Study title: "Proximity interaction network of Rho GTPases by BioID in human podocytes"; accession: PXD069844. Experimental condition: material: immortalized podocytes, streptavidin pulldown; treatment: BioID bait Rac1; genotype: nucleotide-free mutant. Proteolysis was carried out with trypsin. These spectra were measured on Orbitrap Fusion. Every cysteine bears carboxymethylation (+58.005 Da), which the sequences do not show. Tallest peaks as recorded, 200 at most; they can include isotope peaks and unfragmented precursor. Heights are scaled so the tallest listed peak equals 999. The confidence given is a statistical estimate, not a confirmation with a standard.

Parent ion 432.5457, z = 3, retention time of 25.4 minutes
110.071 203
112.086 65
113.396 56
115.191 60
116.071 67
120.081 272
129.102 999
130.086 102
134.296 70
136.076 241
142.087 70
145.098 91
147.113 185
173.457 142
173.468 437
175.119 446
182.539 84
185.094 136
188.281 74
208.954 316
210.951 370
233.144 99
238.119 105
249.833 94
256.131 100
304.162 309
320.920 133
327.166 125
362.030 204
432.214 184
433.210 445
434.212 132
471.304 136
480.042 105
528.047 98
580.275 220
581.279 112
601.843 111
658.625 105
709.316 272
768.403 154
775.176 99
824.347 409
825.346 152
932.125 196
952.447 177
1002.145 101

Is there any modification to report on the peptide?
No modifications to list.

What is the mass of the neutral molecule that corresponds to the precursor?
Multiplying (m/z − 1.00728) by 3 gives a neutral mass of 1294.615 Da.

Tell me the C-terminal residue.
It is arginine (R).

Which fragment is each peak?
112.086 = Imm-R-NH3; 120.081 = Imm-F; 175.119 = y_1; 304.162 = y_2; 327.166 = b_3-NH3; 580.275 = y_4; 581.279 = y_4 13C; 709.316 = y_5; 824.347 = y_6; 825.346 = y_6 13C; 952.447 = y_7

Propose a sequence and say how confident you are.
KNTKDEFEER
Estimated confidence: very high

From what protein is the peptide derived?
Eukaryotic translation initiation factor 5B (EIF5B, O60841), residues 781 to 790.

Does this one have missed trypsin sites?
Missed sites: 2, after K1 and K4.

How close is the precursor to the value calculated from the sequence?
That is an error of -0.1 ppm, since the calculated m/z is 432.5457.

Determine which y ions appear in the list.
y1, y2, y4, y5, y6 and y7.